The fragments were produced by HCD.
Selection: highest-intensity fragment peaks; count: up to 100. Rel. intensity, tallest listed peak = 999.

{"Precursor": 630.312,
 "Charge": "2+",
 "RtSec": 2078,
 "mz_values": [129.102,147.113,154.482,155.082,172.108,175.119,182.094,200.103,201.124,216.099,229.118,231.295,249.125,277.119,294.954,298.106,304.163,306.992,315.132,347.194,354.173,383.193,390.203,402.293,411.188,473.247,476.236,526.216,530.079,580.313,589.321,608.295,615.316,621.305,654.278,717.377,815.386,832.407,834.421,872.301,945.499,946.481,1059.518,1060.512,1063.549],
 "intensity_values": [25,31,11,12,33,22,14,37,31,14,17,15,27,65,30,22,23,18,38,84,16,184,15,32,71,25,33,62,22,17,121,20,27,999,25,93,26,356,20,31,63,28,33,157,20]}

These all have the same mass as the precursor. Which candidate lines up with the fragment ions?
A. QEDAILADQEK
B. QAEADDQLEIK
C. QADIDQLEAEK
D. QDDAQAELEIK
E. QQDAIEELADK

Pick C, QADIDQLEAEK. Matched b and y ions stand at 1 for A, 3 for B, 11 for C, 1 for D and 1 for E.

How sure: confident
Peak identities:
  147.113 y1
  347.194 y3
  476.236 y4
  589.321 y5
  717.377 y6
  832.407 y7
  945.499 y8
  473.247 y8^2+
  1060.512 y9
  200.103 b2
  315.132 b3
  129.102 y1-18
  815.386 y7-17
  182.094 b2-18
  298.106 b3-17
  411.188 b4-17
  526.216 b5-17
  654.278 b6-17
  172.108 a2
  621.305 prec-18^2+
  201.124 int. DI-28
  229.118 int. DI